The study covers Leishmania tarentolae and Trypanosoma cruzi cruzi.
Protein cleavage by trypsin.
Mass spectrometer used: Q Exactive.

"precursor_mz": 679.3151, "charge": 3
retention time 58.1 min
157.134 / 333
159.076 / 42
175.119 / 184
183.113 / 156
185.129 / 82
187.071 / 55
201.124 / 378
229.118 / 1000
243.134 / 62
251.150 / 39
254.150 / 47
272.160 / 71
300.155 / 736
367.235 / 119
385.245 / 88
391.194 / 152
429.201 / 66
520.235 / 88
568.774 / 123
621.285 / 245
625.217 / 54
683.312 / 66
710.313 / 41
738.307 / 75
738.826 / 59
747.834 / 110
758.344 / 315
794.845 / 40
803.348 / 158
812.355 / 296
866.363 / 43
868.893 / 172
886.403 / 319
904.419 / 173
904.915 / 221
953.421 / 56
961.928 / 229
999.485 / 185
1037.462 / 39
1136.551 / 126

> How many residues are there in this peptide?
Number of residues: 17.

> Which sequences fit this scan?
{"IDAIEENDHLQHTESER": "very high, 99%"}

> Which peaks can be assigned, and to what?
157.134 -> internal-AI-CO, 159.076 -> internal-DA-CO, 175.119 -> y1, 185.129 -> internal-AI, 187.071 -> internal-DA, 201.124 -> a2, 229.118 -> b2, 243.134 -> internal-IE, 251.150 -> internal-HL, 272.160 -> a3, 300.155 -> b3, 391.194 -> y3, 429.201 -> internal-DAIE, 520.235 -> y4, 568.774 -> y9²⁺, 621.285 -> y5, 683.312 -> y11²⁺, 738.826 -> y12-H2O²⁺, 747.834 -> y12²⁺, 758.344 -> y6, 803.348 -> y13-H2O²⁺, 812.355 -> y13²⁺, 868.893 -> y14²⁺, 886.403 -> y7, 904.419 -> y15²⁺, 904.915 -> y15²⁺ 13C, 953.421 -> y16-NH3²⁺, 961.928 -> y16²⁺, 999.485 -> y8, 1037.462 -> b9, 1136.551 -> y9

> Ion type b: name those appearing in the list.
b2, b3 and b9.

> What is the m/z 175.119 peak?
Ion: y1. m/z: 175.119. Corresponds to the last residue (R), charge 1+.

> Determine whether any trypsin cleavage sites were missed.
No.

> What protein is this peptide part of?
Ubiquitin-like domain-containing protein (LtaPh_2522800, A0A640KJV3, Leishmania tarentolae), residues 166 to 182.